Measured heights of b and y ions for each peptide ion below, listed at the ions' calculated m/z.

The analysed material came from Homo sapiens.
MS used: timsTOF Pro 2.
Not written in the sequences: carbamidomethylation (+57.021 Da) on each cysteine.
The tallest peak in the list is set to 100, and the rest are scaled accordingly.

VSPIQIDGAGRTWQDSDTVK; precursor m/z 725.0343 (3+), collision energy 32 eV
347.229	35	y3+
397.245	46	b4+
462.256	28	y4+
525.303	35	b5+
549.288	50	y5+
618.304	65	y10++
638.387	26	b6+
664.315	21	y6+
682.334	87	y12++
710.844	48	y13++
768.358	100	y14++
824.900	54	y15++
888.929	83	y16++
945.471	39	y17++
993.998	93	y18++
1013.995	57	b19++
1037.514	31	y19++
1195.643	29	b12+

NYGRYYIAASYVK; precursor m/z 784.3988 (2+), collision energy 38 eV
246.181	100	y2+
409.245	49	y3+
491.236	64	b4+
496.277	48	y4+
638.351	43	y6+
751.435	40	y7+
914.498	29	y8+
930.447	58	b7+
1001.484	24	b8+
1159.553	29	b10+
1290.684	56	y11+
1322.616	51	b11+
1421.685	51	b12+

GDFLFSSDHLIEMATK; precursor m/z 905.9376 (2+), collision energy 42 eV
248.160	31	y2+
319.198	98	y3+
320.124	70	b3+
433.208	47	b4+
450.238	26	y4+
579.281	66	y5+
580.277	59	b5+
667.309	66	b6+
692.365	100	y6+
754.341	66	b7+
805.449	33	y7+
869.368	52	b8+
942.508	45	y8+
1119.510	62	b10+
1144.567	55	y10+
1231.599	19	y11+
1232.595	52	b11+
1361.637	43	b12+
1378.667	49	y12+
1563.715	91	b14+

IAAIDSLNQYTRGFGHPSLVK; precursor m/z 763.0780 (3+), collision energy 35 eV
256.166	69	b3+
369.250	32	b4+
446.297	41	y4+
484.277	45	b5+
543.350	66	y5+
571.309	39	b6+
599.838	67	y11++
681.370	63	y12++
702.367	54	b13++
737.430	39	y7+
745.399	51	y13++
798.436	32	b8+
802.421	22	y14++
858.963	56	y15++
902.479	100	y16++
926.494	28	b9+
959.992	79	y17++
964.984	4	b18++
1016.534	66	y18++
1052.053	71	y19++
1087.571	80	y20++
1089.557	23	b10+

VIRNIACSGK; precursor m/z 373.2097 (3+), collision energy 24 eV
204.134	60	y2+
291.166	68	y3+
369.261	62	b3+
375.184	56	y7++
451.197	44	y4+
453.235	63	y8++
483.304	100	b4+
509.777	96	y9++
522.234	20	y5+
596.388	57	b5+
635.318	62	y6+
667.425	51	b6+

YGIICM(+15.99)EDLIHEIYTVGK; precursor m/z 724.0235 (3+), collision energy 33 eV
221.092	27	b2+
334.176	36	b3+
404.250	14	y4+
447.260	26	b4+
473.753	24	y8++
567.314	8	y5+
586.837	14	y10++
644.351	9	y11++
680.398	22	y6+
745.836	3	b12++
782.390	34	y13++
802.378	26	b13++
809.440	25	y7+
862.405	100	y14++
918.947	25	y15++
946.499	2	y8+
975.489	29	y16++
983.968	23	b16++
1004.000	11	y17++
1059.583	40	y9+
1111.480	24	b9+
1172.667	19	y10+

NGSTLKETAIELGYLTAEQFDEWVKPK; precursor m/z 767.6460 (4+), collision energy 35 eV
244.166	17	y2+
365.690	23	b7++
372.261	40	y3+
416.214	32	b8++
451.733	26	b9++
471.329	21	y4+
473.235	17	b5+
508.275	26	b10++
572.796	73	b11++
588.806	27	y9++
601.330	15	b6+
629.338	21	b12++
653.327	14	y10++
657.408	18	y5+
657.849	36	b13++
688.846	20	y11++
730.373	20	b7+
739.370	27	y12++
739.380	23	b14++
786.451	31	y6+
795.912	20	y13++
795.922	33	b15++
831.421	16	b8+
877.443	22	y14++
881.965	16	b17++
901.478	18	y7+
902.458	100	b9+
905.954	35	y15++
946.486	2	b18++
962.496	78	y16++
1010.515	9	b19++
1015.542	28	b10+
1027.017	33	y17++
1048.546	10	y8+
1083.560	15	y18++
1084.050	20	b20++
1119.078	19	y19++
1141.563	24	b21++
1144.584	35	b11+
1169.602	14	y20++
1176.605	12	y9+
1305.647	12	y10+
1376.684	9	y11+
1477.732	19	y12+
1477.753	2	b14+

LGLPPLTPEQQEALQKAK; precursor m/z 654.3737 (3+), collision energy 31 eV
218.150	19	y2+
284.197	17	b3+
329.716	18	y6++
346.245	14	y3+
381.250	17	b4+
474.303	11	y4+
587.388	7	y5+
591.386	9	b6+
635.344	34	y11++
658.425	12	y6+
685.867	25	y12++
692.434	3	b7+
742.409	14	y13++
787.467	14	y7+
789.487	8	b8+
790.936	49	y14++
839.462	100	y15++
915.526	10	y8+
924.515	14	y17++
1043.584	4	y9+
1172.627	11	y10+
1269.680	6	y11+

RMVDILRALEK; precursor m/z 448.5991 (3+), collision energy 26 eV
421.777	100	y7++
442.760	83	b7++
460.277	99	y4+
478.279	100	b8++
479.290	97	y8++
502.244	59	b4+
534.821	88	b9++
599.342	92	b10++
615.328	41	b5+
728.412	39	b6+
729.462	36	y6+
957.573	38	y8+
1056.641	44	y9+